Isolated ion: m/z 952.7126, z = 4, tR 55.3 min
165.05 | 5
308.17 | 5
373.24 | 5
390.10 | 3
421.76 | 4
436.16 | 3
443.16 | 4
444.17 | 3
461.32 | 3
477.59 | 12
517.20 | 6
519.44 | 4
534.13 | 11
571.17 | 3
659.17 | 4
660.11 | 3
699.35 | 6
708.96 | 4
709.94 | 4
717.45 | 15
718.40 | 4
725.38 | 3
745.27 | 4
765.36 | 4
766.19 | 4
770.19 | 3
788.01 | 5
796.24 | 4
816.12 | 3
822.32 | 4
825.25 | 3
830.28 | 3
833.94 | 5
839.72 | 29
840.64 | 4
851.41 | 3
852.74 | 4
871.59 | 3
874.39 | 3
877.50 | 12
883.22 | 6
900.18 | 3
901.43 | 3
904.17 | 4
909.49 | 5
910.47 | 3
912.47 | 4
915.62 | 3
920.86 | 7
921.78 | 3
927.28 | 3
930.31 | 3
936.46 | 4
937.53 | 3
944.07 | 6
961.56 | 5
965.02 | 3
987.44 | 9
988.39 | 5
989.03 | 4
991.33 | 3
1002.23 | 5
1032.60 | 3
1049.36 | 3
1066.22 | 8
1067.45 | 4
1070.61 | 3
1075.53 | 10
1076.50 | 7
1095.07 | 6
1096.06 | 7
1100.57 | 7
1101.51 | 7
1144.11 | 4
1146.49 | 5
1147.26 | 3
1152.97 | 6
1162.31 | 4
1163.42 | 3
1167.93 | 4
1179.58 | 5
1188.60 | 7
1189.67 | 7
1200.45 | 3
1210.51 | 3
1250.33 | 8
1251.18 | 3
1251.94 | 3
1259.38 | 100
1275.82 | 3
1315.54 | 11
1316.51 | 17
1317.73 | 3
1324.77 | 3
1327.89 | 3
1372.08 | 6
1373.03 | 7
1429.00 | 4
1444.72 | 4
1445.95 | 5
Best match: FC[+57.0215]QTC[+57.0215]QQLLLPDDWGQHSEHQVLGNVSITQLR
Est. probability: 0.99
Elemental formula: C164H255N49O52S2
Calculated monoisotopic mass: 3806.8257 Da
Cleavages seen: 12 of 31
Protein's organism: Homo sapiens
Precursor neutral mass: 3806.821 Da
Order not fixed by the main ion series: F1-Q3, T4-Q6, P11-D13, W14-Q16, H17-V22, G24-V26, S27-I28, T29-R32
Ions assigned:
436.16  b(3)
477.59  b(7)(2+)
517.20  y(4)
534.13  b(8)(2+)
699.35  y(6)-18
717.45  y(6)
718.40  y(6) isotope
825.25  b(6)
839.72  y(22)(3+)
877.50  y(23)(3+)
909.49  y(16)(2+)
912.47  y(8)-18
987.44  y(9)
988.39  y(9) isotope
1049.36  b(8)-17
1066.22  b(8)
1095.07  y(19)(2+)
1100.57  y(10)
1179.58  b(9)
1250.33  y(22)-17(2+)
1315.54  y(23)(2+)

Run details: Organisms in this study: Homo sapiens and Human coronavirus OC43. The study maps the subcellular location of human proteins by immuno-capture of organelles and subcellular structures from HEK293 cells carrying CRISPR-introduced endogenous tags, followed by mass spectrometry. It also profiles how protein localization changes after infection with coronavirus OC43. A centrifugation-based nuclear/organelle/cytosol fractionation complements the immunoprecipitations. Recorded for this sample: strain: HEK293; material: cells. enzyme=trypsin. Fragmentation was carried out by HCD, with Orbitrap Fusion Lumos as the instrument. Fragment tolerance: 0.5 m/z.